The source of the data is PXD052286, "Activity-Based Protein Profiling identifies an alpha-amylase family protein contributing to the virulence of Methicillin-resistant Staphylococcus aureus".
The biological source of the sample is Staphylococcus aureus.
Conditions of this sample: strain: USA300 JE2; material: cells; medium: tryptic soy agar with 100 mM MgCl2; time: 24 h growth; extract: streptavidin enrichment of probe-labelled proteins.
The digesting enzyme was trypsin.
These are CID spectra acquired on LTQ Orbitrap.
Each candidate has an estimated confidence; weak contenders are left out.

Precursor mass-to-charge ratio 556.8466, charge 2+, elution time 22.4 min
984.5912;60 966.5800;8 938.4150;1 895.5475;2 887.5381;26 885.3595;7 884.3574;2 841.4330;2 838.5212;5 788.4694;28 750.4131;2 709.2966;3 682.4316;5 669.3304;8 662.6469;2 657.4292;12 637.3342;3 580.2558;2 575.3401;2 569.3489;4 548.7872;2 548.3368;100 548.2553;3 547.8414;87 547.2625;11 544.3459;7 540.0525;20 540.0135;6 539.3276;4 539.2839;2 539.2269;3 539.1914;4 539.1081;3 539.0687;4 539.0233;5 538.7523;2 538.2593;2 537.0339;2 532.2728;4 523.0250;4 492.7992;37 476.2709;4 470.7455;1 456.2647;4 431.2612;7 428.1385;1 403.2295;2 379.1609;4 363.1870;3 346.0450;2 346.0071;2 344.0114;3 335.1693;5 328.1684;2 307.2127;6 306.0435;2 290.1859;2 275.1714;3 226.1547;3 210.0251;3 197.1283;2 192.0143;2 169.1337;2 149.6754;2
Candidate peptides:
- KPVMLIGVGAK - 0.99
Modifications: none; Chemical formula: C51H93N13O12S; Theoretical neutral mass: 1111.6787 Da; Precursor mass error: -0.1 ppm; Intensity explained: 73%; Bond coverage: 9 of 10; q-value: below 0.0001; Residues whose order the peaks leave open: G7-V8
Ion assignments:
548.3368 → p-NH3++
547.8414 → p-H2O++
984.5912 → y10
492.7992 → y10++
788.4694 → y8
887.5381 → y9
657.4292 → y7
966.5800 → b10
431.2612 → y5
544.3459 → y6
307.2127 → b3-H2O
682.4316 → b6
838.5212 → b8
569.3489 → b5
456.2647 → b4
226.1547 → b2
275.1714 → y3
169.1337 → PV-CO internal
328.1684 → PVM internal
197.1283 → PV internal
895.5475 → b9